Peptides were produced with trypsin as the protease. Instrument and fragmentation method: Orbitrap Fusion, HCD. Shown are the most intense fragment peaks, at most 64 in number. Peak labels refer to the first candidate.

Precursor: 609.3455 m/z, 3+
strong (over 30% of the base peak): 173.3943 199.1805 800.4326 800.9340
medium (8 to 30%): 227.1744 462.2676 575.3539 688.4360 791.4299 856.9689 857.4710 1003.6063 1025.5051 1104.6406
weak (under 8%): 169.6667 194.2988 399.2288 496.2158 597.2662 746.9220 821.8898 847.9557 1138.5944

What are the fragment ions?
ion	m/z
a2	199.1805
b2	227.1744
y4	462.2676
y5	575.3539
y6	688.4360
y15-H2O 2+	791.4299
y15 2+	800.4326
y15 2+ isotope	800.9340
y16-H2O 2+	847.9557
y16 2+	856.9689
y16 2+ isotope	857.4710
y9	1003.6063
b10	1025.5051
y10	1104.6406
b11	1138.5944

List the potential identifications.
IISAAEHTMALLLSLSR
How sure: almost certain